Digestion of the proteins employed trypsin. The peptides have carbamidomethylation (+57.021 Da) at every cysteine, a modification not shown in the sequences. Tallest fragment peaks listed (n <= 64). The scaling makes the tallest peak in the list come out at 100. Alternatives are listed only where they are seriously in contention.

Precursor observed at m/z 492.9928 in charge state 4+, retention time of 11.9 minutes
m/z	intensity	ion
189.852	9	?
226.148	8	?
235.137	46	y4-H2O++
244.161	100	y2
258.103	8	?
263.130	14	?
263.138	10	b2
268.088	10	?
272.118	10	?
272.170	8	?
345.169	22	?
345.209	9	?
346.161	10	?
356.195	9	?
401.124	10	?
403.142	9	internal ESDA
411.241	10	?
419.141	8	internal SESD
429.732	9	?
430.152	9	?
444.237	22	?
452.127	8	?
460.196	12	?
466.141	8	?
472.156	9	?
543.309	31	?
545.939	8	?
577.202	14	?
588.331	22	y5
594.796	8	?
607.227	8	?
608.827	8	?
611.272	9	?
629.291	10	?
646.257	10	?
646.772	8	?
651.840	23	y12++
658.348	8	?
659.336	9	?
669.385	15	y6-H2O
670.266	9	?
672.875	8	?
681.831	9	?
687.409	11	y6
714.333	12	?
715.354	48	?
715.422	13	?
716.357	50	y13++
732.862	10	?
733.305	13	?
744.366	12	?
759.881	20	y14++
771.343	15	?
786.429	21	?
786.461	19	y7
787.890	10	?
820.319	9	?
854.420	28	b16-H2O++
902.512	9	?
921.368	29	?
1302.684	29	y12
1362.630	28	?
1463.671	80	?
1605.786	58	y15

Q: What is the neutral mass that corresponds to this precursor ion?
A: The calculation (m/z − 1.00728) × 4 returns 1967.942 Da.

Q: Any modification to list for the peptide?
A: No, nothing to report.

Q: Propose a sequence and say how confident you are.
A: YVTSSESDAKDVVTKDPK, secure